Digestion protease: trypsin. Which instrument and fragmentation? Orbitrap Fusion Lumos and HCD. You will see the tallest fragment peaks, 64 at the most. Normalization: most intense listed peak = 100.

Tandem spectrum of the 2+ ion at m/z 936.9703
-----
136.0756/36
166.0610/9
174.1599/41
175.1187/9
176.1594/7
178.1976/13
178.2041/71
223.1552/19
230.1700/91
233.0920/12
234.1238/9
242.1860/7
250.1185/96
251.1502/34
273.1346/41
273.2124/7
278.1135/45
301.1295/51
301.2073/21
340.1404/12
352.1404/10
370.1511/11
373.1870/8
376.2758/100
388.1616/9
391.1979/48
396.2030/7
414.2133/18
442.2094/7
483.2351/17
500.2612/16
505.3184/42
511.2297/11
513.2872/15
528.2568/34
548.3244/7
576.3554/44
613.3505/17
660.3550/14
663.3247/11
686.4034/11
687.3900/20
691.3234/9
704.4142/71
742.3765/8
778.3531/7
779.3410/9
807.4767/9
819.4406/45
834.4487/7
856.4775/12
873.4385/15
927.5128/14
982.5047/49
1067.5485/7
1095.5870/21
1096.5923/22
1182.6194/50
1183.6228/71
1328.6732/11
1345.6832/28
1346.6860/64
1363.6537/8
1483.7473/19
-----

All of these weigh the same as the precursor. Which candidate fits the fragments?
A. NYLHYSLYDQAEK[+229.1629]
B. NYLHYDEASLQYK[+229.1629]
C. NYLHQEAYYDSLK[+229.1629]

A fits best. The number of matched b and y ions is 14 for A, 7 for B and 5 for C.

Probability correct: 99%
Explained peaks:
m/z 136.0756: imm(Y)
m/z 223.1552: LH-CO internal
m/z 230.1700: cleaved tag
m/z 250.1185: a2
m/z 251.1502: LH internal
m/z 273.1346: HY-CO internal
m/z 278.1135: b2
m/z 301.1295: HY internal
m/z 370.1511: HYS-H2O internal
m/z 373.1870: b3-H2O
m/z 376.2758: y1
m/z 388.1616: HYS internal
m/z 391.1979: b3
m/z 414.2133: YLH internal
m/z 500.2612: a4
m/z 505.3184: y2
m/z 511.2297: b4-NH3
m/z 528.2568: b4
m/z 576.3554: y3
m/z 663.3247: a5
m/z 686.4034: y4-H2O
m/z 687.3900: y4-NH3
m/z 691.3234: b5
m/z 704.4142: y4
m/z 778.3531: b6
m/z 819.4406: y5
m/z 982.5047: y6
m/z 1095.5870: y7
m/z 1096.5923: y7 iso1
m/z 1182.6194: y8
m/z 1183.6228: y8 iso1
m/z 1345.6832: y9